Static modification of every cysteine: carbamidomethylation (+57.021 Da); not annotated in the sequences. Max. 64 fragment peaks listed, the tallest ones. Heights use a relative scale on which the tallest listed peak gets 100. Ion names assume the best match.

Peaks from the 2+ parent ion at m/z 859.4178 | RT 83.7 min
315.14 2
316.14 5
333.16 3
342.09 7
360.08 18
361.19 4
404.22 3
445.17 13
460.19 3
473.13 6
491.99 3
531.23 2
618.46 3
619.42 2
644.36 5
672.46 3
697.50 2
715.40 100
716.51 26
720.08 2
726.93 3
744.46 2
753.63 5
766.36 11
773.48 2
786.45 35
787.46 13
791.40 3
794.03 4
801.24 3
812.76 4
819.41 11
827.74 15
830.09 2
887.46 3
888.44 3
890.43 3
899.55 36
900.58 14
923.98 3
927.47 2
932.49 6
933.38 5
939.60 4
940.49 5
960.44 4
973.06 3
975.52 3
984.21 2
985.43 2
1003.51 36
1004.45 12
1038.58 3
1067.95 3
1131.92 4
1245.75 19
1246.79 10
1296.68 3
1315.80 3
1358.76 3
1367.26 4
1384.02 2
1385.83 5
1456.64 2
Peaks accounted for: -
Call: not identified
Neutral mass: 1716.821 Da

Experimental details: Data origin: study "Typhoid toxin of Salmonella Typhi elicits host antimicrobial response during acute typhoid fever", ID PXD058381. In terms of species, the sample is from Homo sapiens. Plasma immunodepleted of 14 abundant proteins (MARS-14), acetone precipitated, S-Trap trypsin digestion; nanoLC (125 min gradient, C18) on Orbitrap Elite, label-free quantification with MaxQuant. Conditions of this sample: material: blood plasma, immunodepleted of 14 abundant proteins. The proteins had been digested by trypsin. Mass spectrometer LTQ Orbitrap Elite, fragmentation CID. MS2 resolution: low (0.5 m/z tolerance).